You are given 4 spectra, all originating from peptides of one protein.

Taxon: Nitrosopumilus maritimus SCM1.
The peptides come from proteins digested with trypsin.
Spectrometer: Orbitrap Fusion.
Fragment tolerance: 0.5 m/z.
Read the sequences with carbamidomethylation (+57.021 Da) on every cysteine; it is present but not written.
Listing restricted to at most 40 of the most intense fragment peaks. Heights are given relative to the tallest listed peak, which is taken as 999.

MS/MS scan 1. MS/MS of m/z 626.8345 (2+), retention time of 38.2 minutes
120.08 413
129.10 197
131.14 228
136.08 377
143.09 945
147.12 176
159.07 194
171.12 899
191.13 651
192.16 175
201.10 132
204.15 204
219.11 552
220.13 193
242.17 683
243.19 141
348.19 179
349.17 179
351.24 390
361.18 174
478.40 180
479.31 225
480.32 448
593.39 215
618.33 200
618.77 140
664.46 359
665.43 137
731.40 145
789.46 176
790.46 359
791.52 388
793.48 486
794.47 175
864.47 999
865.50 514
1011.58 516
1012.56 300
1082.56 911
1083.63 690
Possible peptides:
  AVAFAEALEFGK (99%)
Peak annotations:
y1	147.12
y2	204.15
y3	351.24
y4	480.32
y5	593.39
y6	664.46
y7	793.48
y8	864.47
y9	1011.58
y10	1082.56
b2	171.12
b3	242.17
y1-H2O	129.10
a2	143.09
a4	361.18
F immonium	120.08
y6 M+1	665.43
y7 M+1	794.47
y8 M+1	865.50
y9 M+1	1012.56
y10 M+1	1083.63

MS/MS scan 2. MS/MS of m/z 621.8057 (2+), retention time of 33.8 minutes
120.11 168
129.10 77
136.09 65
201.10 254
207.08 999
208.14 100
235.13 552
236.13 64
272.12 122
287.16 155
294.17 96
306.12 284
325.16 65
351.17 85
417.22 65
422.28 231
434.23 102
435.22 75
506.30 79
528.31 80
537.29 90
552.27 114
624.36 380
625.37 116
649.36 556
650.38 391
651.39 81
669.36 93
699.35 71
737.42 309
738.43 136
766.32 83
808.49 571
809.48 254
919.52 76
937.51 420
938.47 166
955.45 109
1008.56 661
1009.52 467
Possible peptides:
  SFAEALSDAGFK (99%)
Peak annotations:
y2	294.17
y3	351.17
y4	422.28
y5	537.29
y6	624.36
y7	737.42
y8	808.49
y9	937.51
y10	1008.56
b2	235.13
b3	306.12
b4	435.22
b5	506.30
y1-H2O	129.10
y9-H2O	919.52
b4-H2O	417.22
a2	207.08
F immonium	120.11
y6 M+1	625.37
y7 M+1	738.43
y8 M+1	809.48
y9 M+1	938.47
y10 M+1	1009.52

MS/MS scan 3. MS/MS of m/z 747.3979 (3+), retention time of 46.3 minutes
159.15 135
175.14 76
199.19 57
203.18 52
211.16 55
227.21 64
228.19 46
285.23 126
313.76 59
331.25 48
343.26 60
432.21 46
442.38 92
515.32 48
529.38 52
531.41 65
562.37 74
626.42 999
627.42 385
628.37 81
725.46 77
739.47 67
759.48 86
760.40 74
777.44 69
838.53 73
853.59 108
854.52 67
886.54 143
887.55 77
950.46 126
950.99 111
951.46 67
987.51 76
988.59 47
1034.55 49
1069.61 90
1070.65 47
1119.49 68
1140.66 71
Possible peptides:
  WFENSIPLIASENIPSPAVR (99%)
Peak annotations:
y1	175.14
y4	442.38
y5	529.38
y6	626.42
y6 2+	313.76
y7	739.47
y8	853.59
y10	1069.61
y11	1140.66
b6	777.44
b8	987.51
b6-H2O	759.48
W immonium	159.15
y8 M+1	854.52
b8 M+1	988.59
y10 M+1	1070.65

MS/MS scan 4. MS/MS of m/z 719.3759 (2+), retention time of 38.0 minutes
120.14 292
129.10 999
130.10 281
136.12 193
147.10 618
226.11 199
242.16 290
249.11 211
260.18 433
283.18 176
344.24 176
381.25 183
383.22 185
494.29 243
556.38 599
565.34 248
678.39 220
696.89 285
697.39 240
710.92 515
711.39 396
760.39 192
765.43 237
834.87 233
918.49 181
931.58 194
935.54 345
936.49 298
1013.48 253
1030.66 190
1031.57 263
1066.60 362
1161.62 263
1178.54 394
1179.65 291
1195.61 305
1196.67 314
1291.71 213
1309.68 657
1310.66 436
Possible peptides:
  KNEMQEIASFIK (99%)
Peak annotations:
y1	147.10
y2	260.18
y4	494.29
y5	565.34
y6	678.39
y8	935.54
y9	1066.60
y10	1195.61
y11	1309.68
b6	760.39
b9	1031.57
b10	1178.54
b11	1291.71
y1-H2O	129.10
y2-H2O	242.16
y8-NH3	918.49
b2-NH3	226.11
b9-H2O	1013.48
b10-NH3	1161.62
a3	344.24
F immonium	120.14
b10 M+1	1179.65
y11 M+1	1310.66

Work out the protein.
Serine hydroxymethyltransferase (glyA, A9A3Y9).

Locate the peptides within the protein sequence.
WFENSIPLIASENIPSPAVR (23-42), AVAFAEALEFGK (279-290), SFAEALSDAGFK (302-313), KNEMQEIASFIK (386-397).

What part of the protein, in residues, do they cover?
They account for 56 of the protein's 440 residues (13%).